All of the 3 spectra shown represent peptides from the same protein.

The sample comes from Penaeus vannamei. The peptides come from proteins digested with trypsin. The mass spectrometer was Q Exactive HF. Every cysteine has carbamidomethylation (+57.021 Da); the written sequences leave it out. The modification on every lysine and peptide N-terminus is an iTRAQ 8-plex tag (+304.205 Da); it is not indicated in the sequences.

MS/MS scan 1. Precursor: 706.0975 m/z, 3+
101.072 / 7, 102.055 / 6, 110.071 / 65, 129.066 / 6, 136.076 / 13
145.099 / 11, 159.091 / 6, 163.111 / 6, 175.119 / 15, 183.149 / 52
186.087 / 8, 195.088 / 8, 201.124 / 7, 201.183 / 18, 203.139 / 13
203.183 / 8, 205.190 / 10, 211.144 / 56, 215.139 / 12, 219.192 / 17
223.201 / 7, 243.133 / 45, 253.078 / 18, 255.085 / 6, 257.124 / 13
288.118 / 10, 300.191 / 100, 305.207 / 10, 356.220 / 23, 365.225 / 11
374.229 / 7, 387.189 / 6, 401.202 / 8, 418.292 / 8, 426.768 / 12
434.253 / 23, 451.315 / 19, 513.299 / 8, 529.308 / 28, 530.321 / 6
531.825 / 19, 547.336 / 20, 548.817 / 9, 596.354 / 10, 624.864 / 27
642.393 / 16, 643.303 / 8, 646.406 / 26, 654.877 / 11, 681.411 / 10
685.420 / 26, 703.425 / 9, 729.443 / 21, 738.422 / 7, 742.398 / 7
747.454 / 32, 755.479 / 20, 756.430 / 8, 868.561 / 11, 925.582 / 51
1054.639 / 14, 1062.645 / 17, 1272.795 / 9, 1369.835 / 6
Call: ELVTPPLHGLILPGVTR
Estimated confidence: 99%
Annotated peaks: {"y1": 175.119, "y5": 529.308, "y6": 642.393, "y7": 755.479, "y8": 868.561, "y9": 925.582, "y10": 1062.645, "y10^2+": 531.825, "y12": 1272.795, "y13": 1369.835, "y13^2+": 685.420, "b1": 434.253, "b2": 547.336, "b3": 646.406, "b4": 747.454, "b7": 1054.639, "b8^2+": 596.354, "b9^2+": 624.864, "b10^2+": 681.411, "b4-18": 729.443, "internal PL-28": 183.149, "internal HG": 195.088, "internal VT": 201.124, "internal PL": 211.144, "imm(E)": 102.055, "imm(H)": 110.071}

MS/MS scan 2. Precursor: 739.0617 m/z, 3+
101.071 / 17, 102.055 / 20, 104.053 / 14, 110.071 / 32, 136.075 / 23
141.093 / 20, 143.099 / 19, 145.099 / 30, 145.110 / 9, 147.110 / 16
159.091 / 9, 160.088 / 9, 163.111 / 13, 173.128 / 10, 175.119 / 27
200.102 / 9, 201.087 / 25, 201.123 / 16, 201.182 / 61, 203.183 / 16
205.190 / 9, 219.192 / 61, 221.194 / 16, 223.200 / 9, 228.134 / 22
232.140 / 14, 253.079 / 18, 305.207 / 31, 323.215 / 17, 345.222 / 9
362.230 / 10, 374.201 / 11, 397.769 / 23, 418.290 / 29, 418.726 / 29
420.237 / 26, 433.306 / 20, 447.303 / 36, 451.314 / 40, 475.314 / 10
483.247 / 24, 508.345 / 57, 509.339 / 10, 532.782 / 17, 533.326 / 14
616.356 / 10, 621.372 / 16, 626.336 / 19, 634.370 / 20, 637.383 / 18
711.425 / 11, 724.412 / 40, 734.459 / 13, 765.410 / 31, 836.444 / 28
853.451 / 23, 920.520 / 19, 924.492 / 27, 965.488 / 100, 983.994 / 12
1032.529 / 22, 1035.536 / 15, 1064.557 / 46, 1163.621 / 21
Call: DITMAEVVQAESEGK
Estimated confidence: 99%
Annotated peaks: {"y1": 451.314, "y2": 508.345, "y3": 637.383, "y4": 724.412, "y5": 853.451, "y6": 924.492, "b1": 420.237, "b2": 533.326, "b3": 634.370, "b4": 765.410, "b5": 836.444, "b6": 965.488, "b7": 1064.557, "b8": 1163.621, "y1-18": 433.306, "y7-17": 1035.536, "b3-18": 616.356, "imm(Q)": 101.071, "imm(E)": 102.055, "imm(M)": 104.053}

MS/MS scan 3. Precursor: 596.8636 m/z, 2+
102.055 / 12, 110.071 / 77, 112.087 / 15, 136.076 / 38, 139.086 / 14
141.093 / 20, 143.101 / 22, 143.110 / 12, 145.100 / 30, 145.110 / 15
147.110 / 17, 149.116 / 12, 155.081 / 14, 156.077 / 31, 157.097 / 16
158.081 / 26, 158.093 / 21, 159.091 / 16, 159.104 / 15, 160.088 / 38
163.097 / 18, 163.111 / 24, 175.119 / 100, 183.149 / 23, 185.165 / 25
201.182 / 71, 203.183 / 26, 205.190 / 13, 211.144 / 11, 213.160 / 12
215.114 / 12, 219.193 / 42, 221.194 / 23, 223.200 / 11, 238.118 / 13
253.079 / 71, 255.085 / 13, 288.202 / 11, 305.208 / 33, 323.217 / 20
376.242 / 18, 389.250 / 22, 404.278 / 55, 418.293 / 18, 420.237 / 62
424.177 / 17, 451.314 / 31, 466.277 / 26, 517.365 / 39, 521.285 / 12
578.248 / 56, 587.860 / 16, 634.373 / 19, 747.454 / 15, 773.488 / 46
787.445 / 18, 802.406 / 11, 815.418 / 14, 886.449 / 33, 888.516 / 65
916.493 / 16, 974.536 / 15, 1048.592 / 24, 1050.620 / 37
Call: DTLLTLGR
Estimated confidence: 95%
Annotated peaks: {"y1": 175.119, "y7": 773.488, "b1": 420.237, "b2": 521.285, "b3": 634.373, "b4": 747.454, "y1-17": 158.093, "y2-17": 215.114, "parent-18^2+": 587.860, "imm(R-17)": 112.087}

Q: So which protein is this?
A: branched-chain-amino-acid transaminase (C7M84_017442, A0A423SK94).

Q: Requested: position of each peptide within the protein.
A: ELVTPPLHGLILPGVTR (298-314), DTLLTLGR (315-322), DITMAEVVQAESEGK (333-347).

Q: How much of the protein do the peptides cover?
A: 10% (40 of 409 residues).